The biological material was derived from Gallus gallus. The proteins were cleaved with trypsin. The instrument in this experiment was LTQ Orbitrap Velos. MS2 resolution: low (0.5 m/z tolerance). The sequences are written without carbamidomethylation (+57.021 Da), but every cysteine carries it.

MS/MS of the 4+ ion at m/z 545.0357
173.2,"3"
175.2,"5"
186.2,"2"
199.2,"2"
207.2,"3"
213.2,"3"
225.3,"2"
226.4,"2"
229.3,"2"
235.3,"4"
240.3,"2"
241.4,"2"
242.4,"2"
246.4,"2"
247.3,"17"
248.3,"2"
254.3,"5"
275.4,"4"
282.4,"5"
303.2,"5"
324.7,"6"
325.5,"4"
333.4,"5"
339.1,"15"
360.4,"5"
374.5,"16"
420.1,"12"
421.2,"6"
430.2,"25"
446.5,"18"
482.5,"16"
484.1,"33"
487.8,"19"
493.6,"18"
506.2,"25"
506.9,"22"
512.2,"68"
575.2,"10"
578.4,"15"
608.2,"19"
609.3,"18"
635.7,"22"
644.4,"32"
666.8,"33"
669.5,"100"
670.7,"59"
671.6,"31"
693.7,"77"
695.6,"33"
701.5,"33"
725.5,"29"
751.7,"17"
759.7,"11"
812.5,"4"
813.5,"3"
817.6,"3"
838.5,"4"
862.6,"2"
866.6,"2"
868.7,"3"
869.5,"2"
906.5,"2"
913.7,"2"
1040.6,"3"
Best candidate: TALRPHATDDFNHGVVLSAR
Certainty: firm, 99%
Modified residues: none; Chemical formula: C94H149N31O29; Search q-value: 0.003; Source protein: Neuralized E3 ubiquitin protein ligase 4 (NEURL4, A0A8V0XB92); Protein positions: 497-516; Protein's organism: Gallus gallus; Precursor neutral mass: 2176.114 Da; Stretches of unproven order: T1-A2, L3-R4, P5-H6, T8-D9, D10-N12, S18-A19
Fragment ions:
173.2,"3" b2
175.2,"5" y1
186.2,"2" ?
199.2,"2" ?
207.2,"3" ?
213.2,"3" ?
225.3,"2" ?
226.4,"2" ?
229.3,"2" ?
235.3,"4" ?
240.3,"2" ?
241.4,"2" ?
242.4,"2" ?
246.4,"2" ?
247.3,"17" ?
248.3,"2" ?
254.3,"5" ?
275.4,"4" ?
282.4,"5" ?
303.2,"5" ?
324.7,"6" ?
325.5,"4" ?
333.4,"5" y3
339.1,"15" b6(2+)
360.4,"5" ?
374.5,"16" b7(2+)
420.1,"12" y8(2+)
421.2,"6" ?
430.2,"25" ?
446.5,"18" y4
482.5,"16" b9(2+)
484.1,"33" ?
487.8,"19" ?
493.6,"18" ?
506.2,"25" ?
506.9,"22" ?
512.2,"68" b14(3+)
575.2,"10" ?
578.4,"15" b16(3+)
608.2,"19" y11(2+)
609.3,"18" ?
635.7,"22" ?
644.4,"32" y6
666.8,"33" ?
669.5,"100" y18(3+)
670.7,"59" ?
671.6,"31" ?
693.7,"77" ?
695.6,"33" ?
701.5,"33" y7
725.5,"29" ?
751.7,"17" y14(2+)
759.7,"11" ?
812.5,"4" ?
813.5,"3" ?
817.6,"3" ?
838.5,"4" y8
862.6,"2" ?
866.6,"2" b16(2+)
868.7,"3" y16(2+)
869.5,"2" ?
906.5,"2" ?
913.7,"2" ?
1040.6,"3" ?